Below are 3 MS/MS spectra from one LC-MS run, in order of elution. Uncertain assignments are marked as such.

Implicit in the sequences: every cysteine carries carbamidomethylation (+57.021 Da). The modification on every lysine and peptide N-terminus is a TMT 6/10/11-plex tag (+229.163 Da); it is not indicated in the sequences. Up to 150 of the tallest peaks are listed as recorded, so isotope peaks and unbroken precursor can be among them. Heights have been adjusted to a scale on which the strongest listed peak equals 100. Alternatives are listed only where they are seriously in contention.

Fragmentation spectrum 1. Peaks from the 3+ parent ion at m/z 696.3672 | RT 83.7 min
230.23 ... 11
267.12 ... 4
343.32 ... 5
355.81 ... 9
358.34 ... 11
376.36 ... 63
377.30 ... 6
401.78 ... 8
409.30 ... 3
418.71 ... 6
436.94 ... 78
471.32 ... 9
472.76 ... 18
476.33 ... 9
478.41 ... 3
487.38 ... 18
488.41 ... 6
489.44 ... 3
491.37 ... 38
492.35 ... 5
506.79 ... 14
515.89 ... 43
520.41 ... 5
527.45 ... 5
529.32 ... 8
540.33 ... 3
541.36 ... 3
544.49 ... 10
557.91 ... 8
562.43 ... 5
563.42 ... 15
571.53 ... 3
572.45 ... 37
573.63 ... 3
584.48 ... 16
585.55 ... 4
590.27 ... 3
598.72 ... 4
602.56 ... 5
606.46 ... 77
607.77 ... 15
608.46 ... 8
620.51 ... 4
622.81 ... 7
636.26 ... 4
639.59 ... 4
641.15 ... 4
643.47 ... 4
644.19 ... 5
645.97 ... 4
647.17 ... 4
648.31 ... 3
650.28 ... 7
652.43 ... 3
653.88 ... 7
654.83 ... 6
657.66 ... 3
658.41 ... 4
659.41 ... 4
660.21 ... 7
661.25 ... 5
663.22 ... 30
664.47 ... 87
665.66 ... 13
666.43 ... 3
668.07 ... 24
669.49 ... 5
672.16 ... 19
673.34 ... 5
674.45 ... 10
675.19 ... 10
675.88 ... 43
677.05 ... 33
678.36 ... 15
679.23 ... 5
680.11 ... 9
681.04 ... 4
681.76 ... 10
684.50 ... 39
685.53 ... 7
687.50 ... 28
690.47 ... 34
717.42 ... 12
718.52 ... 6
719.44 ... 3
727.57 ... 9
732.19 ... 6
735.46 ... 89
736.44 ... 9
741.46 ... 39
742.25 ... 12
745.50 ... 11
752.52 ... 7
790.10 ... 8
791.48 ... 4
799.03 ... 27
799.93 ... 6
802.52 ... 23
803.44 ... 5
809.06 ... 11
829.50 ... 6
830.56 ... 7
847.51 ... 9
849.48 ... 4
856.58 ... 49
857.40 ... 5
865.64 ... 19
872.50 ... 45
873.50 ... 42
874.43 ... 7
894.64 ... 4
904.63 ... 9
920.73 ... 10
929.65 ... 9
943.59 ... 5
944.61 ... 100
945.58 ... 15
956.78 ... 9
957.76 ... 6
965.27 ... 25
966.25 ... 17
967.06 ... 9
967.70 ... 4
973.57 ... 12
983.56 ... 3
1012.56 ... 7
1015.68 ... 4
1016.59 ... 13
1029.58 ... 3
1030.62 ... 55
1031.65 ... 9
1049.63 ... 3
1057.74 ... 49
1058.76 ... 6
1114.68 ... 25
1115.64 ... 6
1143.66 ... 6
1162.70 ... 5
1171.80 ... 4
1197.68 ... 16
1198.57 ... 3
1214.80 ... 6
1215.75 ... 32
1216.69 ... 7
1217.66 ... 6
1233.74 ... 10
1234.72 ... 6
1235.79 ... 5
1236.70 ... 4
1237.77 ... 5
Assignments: nothing assigned
Peptide call: no confident match
Neutral mass: 2086.080 Da

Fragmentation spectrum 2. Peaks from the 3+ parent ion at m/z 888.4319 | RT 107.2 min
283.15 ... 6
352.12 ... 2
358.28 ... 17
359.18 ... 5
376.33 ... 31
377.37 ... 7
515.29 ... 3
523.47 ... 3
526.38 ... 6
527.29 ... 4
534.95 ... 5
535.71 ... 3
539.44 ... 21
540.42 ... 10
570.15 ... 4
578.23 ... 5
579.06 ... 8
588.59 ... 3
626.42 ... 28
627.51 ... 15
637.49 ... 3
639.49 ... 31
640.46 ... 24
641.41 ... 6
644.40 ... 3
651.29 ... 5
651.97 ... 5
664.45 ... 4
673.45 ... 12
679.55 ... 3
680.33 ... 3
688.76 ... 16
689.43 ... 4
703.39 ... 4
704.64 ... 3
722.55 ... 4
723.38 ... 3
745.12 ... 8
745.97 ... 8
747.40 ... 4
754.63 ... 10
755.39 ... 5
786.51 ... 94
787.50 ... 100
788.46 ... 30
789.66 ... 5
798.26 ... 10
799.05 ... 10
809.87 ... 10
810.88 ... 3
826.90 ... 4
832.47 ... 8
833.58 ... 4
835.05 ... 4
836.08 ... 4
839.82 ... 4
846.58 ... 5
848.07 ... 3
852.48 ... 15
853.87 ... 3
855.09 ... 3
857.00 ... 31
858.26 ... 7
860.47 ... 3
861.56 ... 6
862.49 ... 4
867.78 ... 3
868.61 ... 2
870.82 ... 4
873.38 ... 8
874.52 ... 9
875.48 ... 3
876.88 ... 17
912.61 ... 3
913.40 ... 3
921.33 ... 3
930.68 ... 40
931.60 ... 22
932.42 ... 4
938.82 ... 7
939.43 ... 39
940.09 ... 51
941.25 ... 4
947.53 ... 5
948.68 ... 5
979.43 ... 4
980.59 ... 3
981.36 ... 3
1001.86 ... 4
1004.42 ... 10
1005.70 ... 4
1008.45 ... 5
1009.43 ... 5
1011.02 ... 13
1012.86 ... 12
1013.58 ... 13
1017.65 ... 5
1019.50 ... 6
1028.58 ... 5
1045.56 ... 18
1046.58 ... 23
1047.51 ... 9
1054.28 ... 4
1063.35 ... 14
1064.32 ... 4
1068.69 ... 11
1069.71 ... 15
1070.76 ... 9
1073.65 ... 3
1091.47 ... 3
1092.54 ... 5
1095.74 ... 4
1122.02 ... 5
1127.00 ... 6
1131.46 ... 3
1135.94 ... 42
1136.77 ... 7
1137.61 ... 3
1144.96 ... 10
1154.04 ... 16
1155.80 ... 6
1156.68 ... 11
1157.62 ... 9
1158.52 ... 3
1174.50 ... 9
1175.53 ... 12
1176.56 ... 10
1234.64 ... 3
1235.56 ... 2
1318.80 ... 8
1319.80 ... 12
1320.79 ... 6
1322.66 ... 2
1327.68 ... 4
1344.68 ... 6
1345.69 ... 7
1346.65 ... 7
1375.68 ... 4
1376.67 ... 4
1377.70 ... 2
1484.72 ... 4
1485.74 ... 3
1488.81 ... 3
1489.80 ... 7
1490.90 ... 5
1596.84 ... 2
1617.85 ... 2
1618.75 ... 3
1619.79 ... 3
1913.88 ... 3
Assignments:
y1 +K 376.33
y2 +Y 539.44
y3 +S 626.42
y4 +C 786.51
y5 +S 873.38
y7 +DG 1045.56
y8 +E 1174.50
y10 +GL 1344.68
y11^2 +Y 754.63
y12^2 +S 798.26
y16^2 1012.86
b5 787.50
b8 +PGQ 1069.71
b9 +S 1156.68
b10 +Y 1319.80
b11^2 +G 688.76
b12 +L 1489.80
b13^2 +E 809.87
b17^2 1019.50
b18^2 +S 1063.35
y1-H2O 358.28
b19-H2O^2 1135.94
b9^2 or y8-H2O^2 579.06
b16-H2O^2 or y6 930.68
y1-H2O M+1 359.18
y1 M+1 377.37
y3 M+1 627.51
b5 M+1 788.46
b8 M+1 1070.76
b10 M+1 1320.79
b12 M+1 1490.90
Peptide call: Q(+0.98)PAIM(+15.99)PGQSYGLEDGSCSYK [0.55]; QPAIM(+15.99)PGQ(+0.98)SYGLEDGSCSYK [0.25]; another sequence or form [0.20]
The peaks do not settle the modification site.
Neutral mass: 2662.274 Da

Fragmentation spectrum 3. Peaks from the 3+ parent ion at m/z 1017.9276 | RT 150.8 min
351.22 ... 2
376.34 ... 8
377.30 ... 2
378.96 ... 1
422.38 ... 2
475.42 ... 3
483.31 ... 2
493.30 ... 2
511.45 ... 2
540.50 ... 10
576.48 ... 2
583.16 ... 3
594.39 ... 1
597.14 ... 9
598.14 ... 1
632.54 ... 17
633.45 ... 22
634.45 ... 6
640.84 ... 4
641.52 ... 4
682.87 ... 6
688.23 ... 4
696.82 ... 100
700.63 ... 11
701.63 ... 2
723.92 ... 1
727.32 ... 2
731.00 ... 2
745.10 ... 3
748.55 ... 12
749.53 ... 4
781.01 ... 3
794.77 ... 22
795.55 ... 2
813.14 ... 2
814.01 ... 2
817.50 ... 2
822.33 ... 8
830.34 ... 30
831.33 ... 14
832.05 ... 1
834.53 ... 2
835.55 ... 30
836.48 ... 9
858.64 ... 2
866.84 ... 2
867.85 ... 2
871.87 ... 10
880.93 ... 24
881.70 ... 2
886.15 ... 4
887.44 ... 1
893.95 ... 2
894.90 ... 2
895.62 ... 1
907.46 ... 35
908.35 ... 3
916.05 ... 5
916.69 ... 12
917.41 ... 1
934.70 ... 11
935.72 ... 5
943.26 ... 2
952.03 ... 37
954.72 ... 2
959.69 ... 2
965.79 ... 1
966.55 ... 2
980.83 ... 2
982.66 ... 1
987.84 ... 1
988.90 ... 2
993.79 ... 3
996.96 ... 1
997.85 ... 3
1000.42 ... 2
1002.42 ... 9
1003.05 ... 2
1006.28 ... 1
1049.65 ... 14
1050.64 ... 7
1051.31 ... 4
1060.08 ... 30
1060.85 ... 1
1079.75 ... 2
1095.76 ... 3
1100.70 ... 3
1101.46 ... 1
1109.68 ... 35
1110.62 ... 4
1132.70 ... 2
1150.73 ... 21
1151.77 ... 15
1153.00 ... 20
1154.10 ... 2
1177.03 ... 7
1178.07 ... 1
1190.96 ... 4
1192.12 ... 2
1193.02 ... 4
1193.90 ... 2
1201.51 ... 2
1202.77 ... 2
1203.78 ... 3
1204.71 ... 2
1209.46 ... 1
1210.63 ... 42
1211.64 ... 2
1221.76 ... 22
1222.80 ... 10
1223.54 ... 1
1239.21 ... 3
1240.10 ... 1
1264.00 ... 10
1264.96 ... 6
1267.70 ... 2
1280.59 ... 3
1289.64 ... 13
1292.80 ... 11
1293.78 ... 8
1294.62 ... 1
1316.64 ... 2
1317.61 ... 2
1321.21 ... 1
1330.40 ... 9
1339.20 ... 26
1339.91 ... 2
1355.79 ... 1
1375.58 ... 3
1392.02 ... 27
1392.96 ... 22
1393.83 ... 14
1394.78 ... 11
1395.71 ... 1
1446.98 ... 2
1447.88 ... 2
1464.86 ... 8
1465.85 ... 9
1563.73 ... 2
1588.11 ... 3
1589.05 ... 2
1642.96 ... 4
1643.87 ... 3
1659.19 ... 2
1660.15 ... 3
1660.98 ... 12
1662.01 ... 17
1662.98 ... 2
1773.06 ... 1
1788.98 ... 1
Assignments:
y1 +K 376.34
y2 +V 475.42
y3 +T 576.48
y4 +G 633.45
y5 +N(+0.98) 748.55
y6 +S 835.55
y7 +V 934.70
y8 +D 1049.65
y9 +T 1150.73
y10 +A 1221.76
y11 +A 1292.80
y13 +AT 1464.86
y15 +PV 1660.98
b2 +LK 700.63
b6^2 540.50
b7^2 +I 597.14
b8 +A 1264.00
b8^2 632.54
b9 +Q 1392.02
b9^2 696.82
b10^2 +P 745.10
b11 +V 1588.11
b11^2 794.77
b12 +A 1659.19
b12^2 830.34
b13^2 +T 880.93
b15^2 +AA 952.03
b16^2 +T 1002.42
b17^2 +D 1060.08
b19^2 +VS 1153.00
b20^2 +N(+0.98) 1210.63
b22^2 +GT 1289.64
b23^2 +V 1339.20
y9-H2O 1132.70
y10-H2O 1203.78
y13-NH3 1447.88
y15-H2O 1642.96
b13-H2O^2 871.87
y1 M+1 377.30
y4 M+1 634.45
b2 M+1 701.63
y5 M+1 749.53
y6 M+1 836.48
y7 M+1 935.72
y8 M+1 1050.64
y9 M+1 1151.77
y10 M+1 1222.80
b8 M+1 1264.96
y11 M+1 1293.78
b9 M+1 1392.96
y13 M+1 1465.85
b11 M+1 1589.05
y15-H2O M+1 1643.87
b12 M+1 1660.15
Peptide call: LKPPANIAQPVATAATDVSN(+0.98)GTVK [0.98]
Chemical formula: C127[13C]12H234N31[15N]3O41
Neutral mass: 3050.761 Da

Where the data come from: Taxon: Homo sapiens. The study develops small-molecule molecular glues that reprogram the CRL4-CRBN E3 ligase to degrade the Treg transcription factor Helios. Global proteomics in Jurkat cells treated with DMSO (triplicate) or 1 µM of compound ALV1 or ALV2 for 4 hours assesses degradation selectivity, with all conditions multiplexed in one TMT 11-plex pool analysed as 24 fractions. Sample details: run type: fraction series; strain: Jurkat; material: cells; health: T-cell acute lymphoblastic leukemia cell line; time: 4 hours; tmt channels: vehicle (DMSO) x3, ALV1 1 µM, ALV2 1 µM; fraction: 20. The enzyme used for digestion was trypsin. MS instrument: Orbitrap Fusion Lumos | fragmentation: CID. Fragment masses are of low resolution, good to about 0.5 m/z.